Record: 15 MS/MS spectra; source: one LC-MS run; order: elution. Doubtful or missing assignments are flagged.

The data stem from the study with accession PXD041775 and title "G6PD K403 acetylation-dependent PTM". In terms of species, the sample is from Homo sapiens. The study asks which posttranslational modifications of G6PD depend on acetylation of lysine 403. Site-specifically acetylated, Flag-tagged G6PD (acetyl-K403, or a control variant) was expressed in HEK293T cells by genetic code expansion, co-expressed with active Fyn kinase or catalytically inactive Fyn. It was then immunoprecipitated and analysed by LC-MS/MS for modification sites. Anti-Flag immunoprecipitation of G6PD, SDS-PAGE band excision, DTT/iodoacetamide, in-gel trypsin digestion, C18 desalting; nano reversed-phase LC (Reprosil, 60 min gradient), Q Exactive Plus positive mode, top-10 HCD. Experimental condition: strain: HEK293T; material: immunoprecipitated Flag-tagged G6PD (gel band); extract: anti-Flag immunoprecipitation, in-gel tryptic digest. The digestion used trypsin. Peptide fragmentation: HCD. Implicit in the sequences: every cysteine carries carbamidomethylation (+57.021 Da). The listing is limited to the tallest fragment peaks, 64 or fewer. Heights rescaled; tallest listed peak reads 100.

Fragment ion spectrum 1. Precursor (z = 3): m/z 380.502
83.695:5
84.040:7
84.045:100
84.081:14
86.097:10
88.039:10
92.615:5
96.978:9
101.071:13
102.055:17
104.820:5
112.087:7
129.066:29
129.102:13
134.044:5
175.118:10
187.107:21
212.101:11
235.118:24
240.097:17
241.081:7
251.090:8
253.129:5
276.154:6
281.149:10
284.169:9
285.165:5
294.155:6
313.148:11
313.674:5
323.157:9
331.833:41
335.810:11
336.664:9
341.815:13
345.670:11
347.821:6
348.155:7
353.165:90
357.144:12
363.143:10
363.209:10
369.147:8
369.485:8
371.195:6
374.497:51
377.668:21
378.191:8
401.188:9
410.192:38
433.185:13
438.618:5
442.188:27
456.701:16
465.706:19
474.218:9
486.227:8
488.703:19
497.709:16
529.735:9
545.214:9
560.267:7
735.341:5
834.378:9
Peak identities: y1 +R at 175.118; y4^2 +M(+31.99)MR at 313.148; y5^2 +E at 377.668; y6^2 +E at 442.188; y6-18^2 at 433.185; y7-17^2 at 497.709; b2-17 at 240.097; b3-17 at 369.147; a1 at 101.071; parent-18^3 at 374.497; Imm-E-18 at 84.045; Imm-E at 102.055; Imm-R-17 at 112.087
Interpretation: QQEEM(+31.99)MRR
Confidence: 0.55
Other contenders: QQEEMM(+31.99)RR [0.30]
These differ only in where the modification sits.

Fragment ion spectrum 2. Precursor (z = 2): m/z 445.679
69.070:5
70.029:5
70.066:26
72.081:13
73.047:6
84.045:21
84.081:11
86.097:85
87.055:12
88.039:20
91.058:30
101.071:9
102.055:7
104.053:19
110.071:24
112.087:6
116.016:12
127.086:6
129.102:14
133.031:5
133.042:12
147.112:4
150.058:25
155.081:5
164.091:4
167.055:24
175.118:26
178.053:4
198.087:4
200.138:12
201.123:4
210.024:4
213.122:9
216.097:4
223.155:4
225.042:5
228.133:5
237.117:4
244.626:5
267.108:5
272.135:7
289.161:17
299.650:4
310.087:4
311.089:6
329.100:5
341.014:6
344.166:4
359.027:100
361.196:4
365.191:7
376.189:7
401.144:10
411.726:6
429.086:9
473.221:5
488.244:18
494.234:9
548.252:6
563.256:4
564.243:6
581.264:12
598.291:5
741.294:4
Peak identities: y1 +M at 150.058; y2 +C at 310.087; b2 +NI at 228.133; b3 +H at 365.191; b4 +E at 494.234; b5 +S at 581.264; b6 +C at 741.294; b5-18 at 563.256; b5-17 at 564.243; a1 at 87.055; a2 at 200.138; Imm-E-18 at 84.045; Imm-L/I at 86.097; Imm-E at 102.055; Imm-M at 104.053; Imm-H at 110.071; Imm-C(cam) at 133.042
Interpretation: NIHESCM
Confidence: 0.55

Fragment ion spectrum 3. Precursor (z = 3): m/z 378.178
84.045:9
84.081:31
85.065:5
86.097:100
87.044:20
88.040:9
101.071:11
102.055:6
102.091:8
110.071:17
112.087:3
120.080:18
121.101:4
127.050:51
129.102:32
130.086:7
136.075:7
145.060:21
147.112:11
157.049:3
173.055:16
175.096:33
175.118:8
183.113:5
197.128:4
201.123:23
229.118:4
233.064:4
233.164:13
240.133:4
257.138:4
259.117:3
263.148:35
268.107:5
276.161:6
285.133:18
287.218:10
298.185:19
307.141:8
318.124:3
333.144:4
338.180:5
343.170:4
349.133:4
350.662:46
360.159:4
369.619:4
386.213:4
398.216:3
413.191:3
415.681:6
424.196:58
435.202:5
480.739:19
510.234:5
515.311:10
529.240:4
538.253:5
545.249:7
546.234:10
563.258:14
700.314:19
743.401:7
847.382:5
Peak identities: y1 +K at 147.112; y2 +C at 307.141; y3 +Q at 435.202; y4 +Q at 563.258; y5 +H at 700.314; y5^2 at 350.662; y6 +F at 847.382; y6^2 at 424.196; y7^2 +I at 480.739; y8^2 +D at 538.253; b2 +GD at 173.055; y1-18 at 129.102; y1-17 at 130.086; y4-18 at 545.249; y4-17 at 546.234; y6-17^2 at 415.681; y8-18^2 at 529.240; a2 at 145.060; int. DI-28 at 201.123; int. DI at 229.118; int. FH-28 at 257.138; int. FH at 285.133; int. IFH at 398.216; int. FHQ at 413.191; Imm-Q-17 at 84.045; Imm-K-17 at 84.081; Imm-L/I at 86.097; Imm-D at 88.040; Imm-Q at 101.071; Imm-H at 110.071; Imm-F at 120.080
Interpretation: GDIFHQQCK
Confidence: 0.99
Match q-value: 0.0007 | Stretches of unproven order: none

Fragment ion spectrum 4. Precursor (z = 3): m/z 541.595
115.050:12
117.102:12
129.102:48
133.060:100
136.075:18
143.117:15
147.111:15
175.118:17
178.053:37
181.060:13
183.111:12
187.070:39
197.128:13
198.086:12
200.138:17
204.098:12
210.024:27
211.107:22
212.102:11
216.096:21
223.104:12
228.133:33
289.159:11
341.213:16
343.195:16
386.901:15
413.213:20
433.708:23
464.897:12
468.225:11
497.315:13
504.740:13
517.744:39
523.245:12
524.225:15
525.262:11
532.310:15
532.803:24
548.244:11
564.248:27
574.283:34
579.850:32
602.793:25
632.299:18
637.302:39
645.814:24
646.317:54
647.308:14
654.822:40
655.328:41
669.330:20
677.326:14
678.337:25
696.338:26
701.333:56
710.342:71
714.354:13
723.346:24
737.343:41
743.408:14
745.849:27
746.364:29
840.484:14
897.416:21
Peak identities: y1 +N at 133.060; y2 +A at 204.098; y12^2 at 654.822; b2 +LN at 228.133; b8 at 897.416; b9^2 +H at 517.744; b10^2 +L at 574.283; b11^2 +G at 602.793; b12^2 +S at 646.317; b13^2 +Q at 710.342; b14^2 +A at 745.849; y1-18 at 115.050; y2-17 at 187.070; y12-18^2 at 645.814; b2-17 at 211.107; b12-18^2 at 637.302; b13-18^2 at 701.333; b14-17^2 at 737.343; a2 at 200.138; int. SQ-18 at 198.086; int. SQ at 216.096; y12^2+i at 655.328
Interpretation: LNSHM(+15.99)NALHLGSQAN
Confidence: 0.90
Other contenders: LNSH(+15.99)MNALHLGSQAN [0.10]
These differ only in where the modification sits.
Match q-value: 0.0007 | Stretches of unproven order: L1-N2, H4-L8

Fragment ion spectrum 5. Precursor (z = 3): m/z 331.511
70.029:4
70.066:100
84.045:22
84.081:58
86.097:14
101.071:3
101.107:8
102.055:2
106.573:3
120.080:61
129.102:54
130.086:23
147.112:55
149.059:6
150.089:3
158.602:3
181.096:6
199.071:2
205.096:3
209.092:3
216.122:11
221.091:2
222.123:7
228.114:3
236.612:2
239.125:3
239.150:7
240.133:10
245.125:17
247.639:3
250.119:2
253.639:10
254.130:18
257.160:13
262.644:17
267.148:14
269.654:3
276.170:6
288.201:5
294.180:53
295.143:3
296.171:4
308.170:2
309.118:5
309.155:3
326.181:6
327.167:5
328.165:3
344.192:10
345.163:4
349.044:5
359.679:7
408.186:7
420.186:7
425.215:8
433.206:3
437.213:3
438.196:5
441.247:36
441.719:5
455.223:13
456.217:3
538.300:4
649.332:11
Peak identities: y1 +K at 147.112; y2 +F at 294.180; y3 +F at 441.247; y4 +P at 538.300; y4^2 at 269.654; y5 +E(-18.01) at 649.332; b2 +KQ at 257.160; b3 +S at 344.192; b4 +E(-18.01) at 455.223; b4^2 at 228.114; y1-18 at 129.102; y1-17 at 130.086; y2-18 at 276.170; y6-18^2 at 359.679; b2-18 at 239.150; b2-17 at 240.133; b2-18^2 at 120.080; b3-18 at 326.181; b3-17 at 327.167; b4-18 at 437.213; b4-17 at 438.196; a1 at 101.107; int. E(-18.01)P-28 at 181.096; int. SE(-18.01) at 199.071; int. E(-18.01)P at 209.092; int. PF at 245.125; int. FF-28 at 267.148; int. FF at 295.143; Imm-P at 70.066; Imm-Q-17 at 84.045; Imm-K-17 at 84.081; Imm-Q at 101.071
Interpretation: KQSE(-18.01)PFFK
Confidence: 0.60
Other contenders: KQS(-18.01)EPFFK [0.30]
These differ only in where the modification sits.

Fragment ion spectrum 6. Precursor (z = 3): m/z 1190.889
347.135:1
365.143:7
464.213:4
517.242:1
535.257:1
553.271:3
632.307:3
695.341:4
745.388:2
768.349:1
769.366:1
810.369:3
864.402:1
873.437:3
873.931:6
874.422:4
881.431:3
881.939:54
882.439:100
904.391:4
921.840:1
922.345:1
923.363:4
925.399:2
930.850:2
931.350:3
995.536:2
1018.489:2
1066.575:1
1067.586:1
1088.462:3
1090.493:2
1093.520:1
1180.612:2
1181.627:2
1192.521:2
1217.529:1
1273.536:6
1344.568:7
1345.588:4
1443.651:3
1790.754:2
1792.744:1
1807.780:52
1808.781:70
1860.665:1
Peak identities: y6 at 632.307; y7 +L at 745.388; y8 +H at 882.439; y9 +L at 995.536; y10 +A at 1066.575; y11 +N at 1180.612; b3 +NSY at 365.143; b4 +V at 464.213; b5 +A at 535.257; y16-17^2 at 881.431; b3-18 at 347.135; b5-18 at 517.242; y16-17^2+i at 881.939; y10+i at 1067.586
Interpretation: NSYVAGQYDDAASYQRLNSHM(+15.99)NALHLGSQANR as its M+3 isotope
Confidence: 0.80
Other contenders: NSYVAGQYDDAASYQRLNSH(+15.99)MNALHLGSQANR as its M+3 isotope [0.05]
These differ only in where the modification sits.

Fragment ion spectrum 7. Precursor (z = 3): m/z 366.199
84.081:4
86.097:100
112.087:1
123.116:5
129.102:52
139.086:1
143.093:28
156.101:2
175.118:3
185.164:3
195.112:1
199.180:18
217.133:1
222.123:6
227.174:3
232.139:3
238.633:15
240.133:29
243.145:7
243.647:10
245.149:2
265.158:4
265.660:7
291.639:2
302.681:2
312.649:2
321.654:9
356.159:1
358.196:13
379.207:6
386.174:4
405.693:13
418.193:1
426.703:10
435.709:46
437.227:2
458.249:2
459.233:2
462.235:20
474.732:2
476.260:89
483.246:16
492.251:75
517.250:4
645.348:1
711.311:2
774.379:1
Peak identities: y1 +R at 175.118; y2 +G at 232.139; y3 +F at 379.207; y4 +P at 476.260; y4^2 at 238.633; y5^2 +K at 302.681; y6^2 +E(+37.95) at 386.174; y7^2 +V at 435.709; y8^2 +I at 492.251; b2 +II at 227.174; y4-18 at 458.249; y4-17 at 459.233; y7-18^2 at 426.703; y8-18^2 at 483.246; a2 at 199.180; Imm-K-17 at 84.081; Imm-L/I at 86.097; Imm-R-17 at 112.087
Interpretation: IIVEKPFGR with a calcium ion in place of two protons (+37.947 Da); the site is not settled
Confidence: 0.90

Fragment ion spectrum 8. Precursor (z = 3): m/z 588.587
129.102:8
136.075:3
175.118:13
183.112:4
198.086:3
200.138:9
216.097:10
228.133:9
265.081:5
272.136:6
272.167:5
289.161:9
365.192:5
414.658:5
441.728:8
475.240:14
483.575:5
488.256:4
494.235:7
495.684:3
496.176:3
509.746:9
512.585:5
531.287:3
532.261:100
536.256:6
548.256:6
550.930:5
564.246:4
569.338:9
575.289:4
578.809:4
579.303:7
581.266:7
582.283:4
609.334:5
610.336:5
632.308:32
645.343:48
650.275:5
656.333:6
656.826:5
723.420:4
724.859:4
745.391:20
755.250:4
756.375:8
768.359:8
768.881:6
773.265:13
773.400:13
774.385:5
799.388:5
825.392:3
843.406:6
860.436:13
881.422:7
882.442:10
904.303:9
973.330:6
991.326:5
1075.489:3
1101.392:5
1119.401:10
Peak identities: y1 +R at 175.118; y2 +N at 289.161; y3 +W at 475.240; y4 +G at 532.261; y5 +I at 645.343; y6 +Q at 773.400; y7 +S at 860.436; b2 +NI at 228.133; b3 +H at 365.192; b4 +E at 494.235; b5 +S at 581.266; y2-17 at 272.136; y6-17 at 756.375; y7-17 at 843.406; a2 at 200.138; int. SQ-18 at 198.086; int. SQ at 216.097
Interpretation: NIHESCM(+31.99)SQIGWNR
Confidence: 0.90
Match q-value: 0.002 | Stretches of unproven order: N1-I2, C6-M7

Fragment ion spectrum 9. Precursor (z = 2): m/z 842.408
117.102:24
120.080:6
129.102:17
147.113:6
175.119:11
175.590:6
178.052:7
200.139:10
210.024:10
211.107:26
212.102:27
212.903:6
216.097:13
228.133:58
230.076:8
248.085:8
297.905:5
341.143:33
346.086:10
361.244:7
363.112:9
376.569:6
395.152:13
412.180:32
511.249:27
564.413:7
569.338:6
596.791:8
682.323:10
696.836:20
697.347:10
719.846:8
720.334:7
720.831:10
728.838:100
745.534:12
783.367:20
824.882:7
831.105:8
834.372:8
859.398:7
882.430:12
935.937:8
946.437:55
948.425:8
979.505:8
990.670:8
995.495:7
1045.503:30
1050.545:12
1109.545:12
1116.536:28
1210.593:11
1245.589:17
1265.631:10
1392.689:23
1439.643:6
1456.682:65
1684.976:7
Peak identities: y1 +K at 147.113; y5 at 682.323; y6 +T at 783.367; y7 +Y at 946.437; y8 +V at 1045.503; y9 +A at 1116.536; y10 +E at 1245.589; y12 +PN at 1456.682; y12^2 at 728.838; b2 +VQ at 228.133; y1-18 at 129.102; y12-17 at 1439.643; y12-18^2 at 719.846; y12-17^2 at 720.334; b2-17 at 211.107; a2 at 200.139; int. PN at 212.102; int. PNE at 341.143; int. PNEA at 412.180; int. PNEAV at 511.249; y12-17^2+i at 720.831
Interpretation: VQPNEAVYTK(+27.99)MM(+15.99)TK
Confidence: 0.40
Other contenders: VQPNEAVYTK(+27.99)M(+15.99)MTK [0.40]; VQPNEAVYTKM(+15.99)MT(+27.99)K [0.10]
These differ only in where the modification sits.

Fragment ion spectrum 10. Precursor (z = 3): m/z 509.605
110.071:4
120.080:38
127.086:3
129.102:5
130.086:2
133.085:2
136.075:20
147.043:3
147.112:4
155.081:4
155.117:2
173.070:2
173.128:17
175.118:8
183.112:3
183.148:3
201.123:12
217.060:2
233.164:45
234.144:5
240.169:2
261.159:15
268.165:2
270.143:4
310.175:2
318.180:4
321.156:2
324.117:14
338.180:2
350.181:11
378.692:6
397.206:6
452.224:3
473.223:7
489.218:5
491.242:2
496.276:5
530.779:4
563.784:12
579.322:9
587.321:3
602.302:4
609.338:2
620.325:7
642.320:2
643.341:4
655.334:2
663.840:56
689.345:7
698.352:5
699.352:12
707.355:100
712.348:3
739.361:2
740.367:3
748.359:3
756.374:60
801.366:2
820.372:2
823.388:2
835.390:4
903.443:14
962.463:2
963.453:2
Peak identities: y1 +R at 175.118; y2 +Y at 338.180; y4 +QI at 579.322; y6 +ED at 823.388; y8^2 +FR at 563.784; y9^2 +L at 620.325; y10^2 +S at 663.840; y11^2 +S at 707.355; b2 +IS at 201.123; y2-17 at 321.156; y7-17 at 962.463; y10-17^2 at 655.334; y11-18^2 at 698.352; b2-18 at 183.112; b3-18 at 270.143; a2 at 173.128; int. LF-28 at 233.164; int. LF at 261.159; Imm-F at 120.080; Imm-Y at 136.075
Interpretation: ISSLFREDQIYR
Confidence: 0.99
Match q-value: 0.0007 | Stretches of unproven order: F5-R6, E7-D8, Q9-I10

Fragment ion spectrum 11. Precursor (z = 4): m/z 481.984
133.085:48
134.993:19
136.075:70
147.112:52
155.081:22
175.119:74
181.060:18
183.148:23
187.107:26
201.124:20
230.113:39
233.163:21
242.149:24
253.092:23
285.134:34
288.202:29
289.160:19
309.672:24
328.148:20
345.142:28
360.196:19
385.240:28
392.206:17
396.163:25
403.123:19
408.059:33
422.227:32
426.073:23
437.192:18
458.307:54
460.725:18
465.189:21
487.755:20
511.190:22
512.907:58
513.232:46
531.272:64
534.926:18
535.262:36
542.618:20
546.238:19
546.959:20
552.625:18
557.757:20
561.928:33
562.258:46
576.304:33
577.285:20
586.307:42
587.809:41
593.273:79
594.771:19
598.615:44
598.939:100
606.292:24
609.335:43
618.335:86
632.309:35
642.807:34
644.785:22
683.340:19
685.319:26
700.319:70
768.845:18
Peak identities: y1 +K at 147.112; y5 at 700.319; y9^2 at 557.757; y10^2 +A at 593.273; y11^2 +V at 642.807; y13^2 +HD at 768.845; y13^3 at 512.907; y14^3 +F at 561.928; b2 +LQ at 242.149; y4-17 at 546.238; y14^3+i at 562.258
Interpretation: LQFHDVAGD(-18.01)IFHQQCK
Confidence: 0.35

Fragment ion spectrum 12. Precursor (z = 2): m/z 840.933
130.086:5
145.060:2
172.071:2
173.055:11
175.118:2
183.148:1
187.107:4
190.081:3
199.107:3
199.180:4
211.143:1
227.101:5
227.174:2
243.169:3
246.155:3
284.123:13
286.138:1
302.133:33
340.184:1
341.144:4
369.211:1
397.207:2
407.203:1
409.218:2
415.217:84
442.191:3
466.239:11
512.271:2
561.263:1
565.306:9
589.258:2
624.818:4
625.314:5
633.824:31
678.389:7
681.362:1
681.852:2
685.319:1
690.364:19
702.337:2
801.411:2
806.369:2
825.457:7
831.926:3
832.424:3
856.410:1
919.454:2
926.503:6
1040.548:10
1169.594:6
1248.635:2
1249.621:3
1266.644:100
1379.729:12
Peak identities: nothing assigned
Interpretation: no reliable match

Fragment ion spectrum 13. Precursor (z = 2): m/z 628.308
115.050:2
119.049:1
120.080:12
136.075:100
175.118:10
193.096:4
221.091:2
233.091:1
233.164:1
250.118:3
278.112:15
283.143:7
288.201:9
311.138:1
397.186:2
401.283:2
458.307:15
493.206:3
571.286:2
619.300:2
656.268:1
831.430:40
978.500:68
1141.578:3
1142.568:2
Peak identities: y1 +R at 175.118; y2 +I at 288.201; y3 +I at 401.283; y4 +G at 458.307; y7 +D(-18.01)EF at 831.430; y8 +F at 978.500; y9^2 +Y at 571.286; b2 +GG at 115.050; b3 +Y at 278.112; a3 at 250.118; parent-18^2 at 619.300; int. GY-28 at 193.096; int. GY at 221.091; int. YF-28 at 283.143; int. YF at 311.138; Imm-F at 120.080; Imm-Y at 136.075
Interpretation: GGYFD(-18.01)EFGIIR
Confidence: 0.60
Other contenders: GGYFDE(-18.01)FGIIR [0.25]
These differ only in where the modification sits.

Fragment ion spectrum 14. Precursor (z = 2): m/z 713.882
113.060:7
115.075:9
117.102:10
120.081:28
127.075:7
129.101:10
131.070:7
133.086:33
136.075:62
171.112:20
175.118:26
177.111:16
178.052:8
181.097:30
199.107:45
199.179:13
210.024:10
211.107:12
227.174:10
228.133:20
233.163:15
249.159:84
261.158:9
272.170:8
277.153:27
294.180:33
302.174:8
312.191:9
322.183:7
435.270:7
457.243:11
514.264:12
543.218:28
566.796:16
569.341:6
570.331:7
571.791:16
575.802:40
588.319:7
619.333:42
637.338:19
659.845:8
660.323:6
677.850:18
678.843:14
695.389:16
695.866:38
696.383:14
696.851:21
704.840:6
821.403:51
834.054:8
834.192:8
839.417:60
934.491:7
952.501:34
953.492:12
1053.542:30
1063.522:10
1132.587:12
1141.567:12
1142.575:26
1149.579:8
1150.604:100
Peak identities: y1 +R at 175.118; y2 +F at 322.183; y3 +L at 435.270; y5 +W(+31.99)W at 839.417; y6 +I at 952.501; y7 +T at 1053.542; y8 +P at 1150.604; y8^2 at 575.802; b2 +IY at 277.153; y8-18 at 1132.587; y8-18^2 at 566.796; b4-18 at 457.243; b5-18 at 570.331; a2 at 249.159; int. PT-28 at 171.112; int. PT-18 at 181.097; int. PT at 199.107; int. LF-28 at 233.163; int. LF at 261.158; int. PTI-18 at 294.180; int. PTI at 312.191; Imm-F at 120.081; Imm-Y at 136.075
Interpretation: IYPTIW(+31.99)WLFR
Confidence: 0.45
Other contenders: IYPTIWW(+31.99)LFR [0.45]
These differ only in where the modification sits.

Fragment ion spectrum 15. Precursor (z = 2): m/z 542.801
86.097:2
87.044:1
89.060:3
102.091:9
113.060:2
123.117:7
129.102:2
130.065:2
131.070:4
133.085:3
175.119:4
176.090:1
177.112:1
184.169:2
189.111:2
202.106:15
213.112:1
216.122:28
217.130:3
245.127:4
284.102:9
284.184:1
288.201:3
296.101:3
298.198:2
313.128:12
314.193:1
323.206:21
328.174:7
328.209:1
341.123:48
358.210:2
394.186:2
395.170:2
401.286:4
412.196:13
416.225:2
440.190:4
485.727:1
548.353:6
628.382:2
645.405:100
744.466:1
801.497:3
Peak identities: y1 +R at 175.119; y2 +L at 288.201; y3 +I at 401.286; y4 +F at 548.353; y5 +P at 645.405; y5^2 at 323.206; y6 +V at 744.466; y7 +G at 801.497; b2 +WD(-18.01) at 284.102; b3 +G at 341.123; b4 +V at 440.190; y5-17 at 628.382; a3 at 313.128; a4 at 412.196; int. PF at 245.127; int. PFI at 358.210; Imm-L/I at 86.097
Interpretation: WD(-18.01)GVPFILR
Confidence: 0.85
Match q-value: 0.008 | Stretches of unproven order: W1-D2